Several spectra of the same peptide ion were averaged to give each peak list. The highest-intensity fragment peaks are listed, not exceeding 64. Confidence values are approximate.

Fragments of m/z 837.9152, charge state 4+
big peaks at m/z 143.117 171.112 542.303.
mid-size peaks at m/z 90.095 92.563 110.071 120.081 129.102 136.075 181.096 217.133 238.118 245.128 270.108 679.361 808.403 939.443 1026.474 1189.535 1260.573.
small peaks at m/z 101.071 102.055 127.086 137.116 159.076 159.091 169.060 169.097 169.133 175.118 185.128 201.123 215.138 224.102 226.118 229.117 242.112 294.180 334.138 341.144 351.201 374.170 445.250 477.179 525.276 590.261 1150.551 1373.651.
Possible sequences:
1. AVEGTPFECLKDAFVGPTLIAYSMEHPGAAAR [90%]
Elemental formula: C150H230N38O45S2 | Theoretical neutral mass: 3347.6319 Da | Protein: Large ribosomal subunit protein uL10 (rplJ, P0A7J3) | Protein positions: 63-94 | Organism: Escherichia coli | Order not shown by the fragments: A1-V2, E3-L19, G28-A31
Fragment assignments: y1 175.12, y5 445.25, y6 542.30, y7 679.36, y8 808.40, y9 939.44, y10 1026.47, y11 1189.54, y12 1260.57, y13 1373.65, b2 171.11, y6-NH3 525.28, a2 143.12, int(GT) 159.08, int(IA) 185.13, int(VE-CO) 201.12, int(TL) 215.14, int(PF-CO) 217.13, int(PGA) 226.12, int(VE) 229.12, int(PF) 245.13, int(DAF) 334.14, int(PFE) 374.17, int(PFEC) 477.18, int(PFECL) 590.26, imm E 102.06, imm H 110.07, imm F 120.08, imm Y 136.08

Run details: Species: Escherichia coli. Fragmentation | HCD.